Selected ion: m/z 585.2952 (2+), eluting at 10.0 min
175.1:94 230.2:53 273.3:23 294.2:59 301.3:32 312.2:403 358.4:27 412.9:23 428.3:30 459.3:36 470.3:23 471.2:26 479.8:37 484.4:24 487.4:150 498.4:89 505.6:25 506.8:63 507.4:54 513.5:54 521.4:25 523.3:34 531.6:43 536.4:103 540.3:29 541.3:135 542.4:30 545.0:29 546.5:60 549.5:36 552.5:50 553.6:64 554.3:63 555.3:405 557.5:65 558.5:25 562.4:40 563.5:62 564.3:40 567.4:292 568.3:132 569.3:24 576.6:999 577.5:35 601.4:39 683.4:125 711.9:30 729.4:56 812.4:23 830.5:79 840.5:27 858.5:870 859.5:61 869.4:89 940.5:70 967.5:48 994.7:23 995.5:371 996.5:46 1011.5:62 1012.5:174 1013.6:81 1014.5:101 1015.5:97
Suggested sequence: [+229.1629]-AGENQEHR - 0.99
Mods: a TMT 6/10/11-plex tag on the N-terminus
Molecular formula: C44[13C]4H77N16[15N]O17
Theoretical neutral mass: 1168.5788 Da
Backbone bonds with an ion: 7 of 7
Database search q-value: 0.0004
Protein: Protein LSM14 homolog A (LSM14A, Q8ND56)
Peaks accounted for: 175.1 y1 | 273.3 a1 | 294.2 y2-18 | 301.3 b1 | 312.2 y2 | 358.4 b2 | 459.3 a3 | 487.4 b3 | 498.4 b7^2 | 576.6 p-18^2 | 601.4 b4 | 683.4 y5 | 729.4 b5 | 812.4 y6 | 830.5 a6 | 840.5 b6-18 | 858.5 b6 | 859.5 b6 M+1 | 869.4 y7 | 967.5 a7 | 995.5 b7 | 996.5 b7 M+1

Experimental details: Biological source: Homo sapiens. enzyme=trypsin. Instrument: Orbitrap Fusion Lumos; fragmentation: CID. Expect fragment mass errors of up to 0.5 m/z.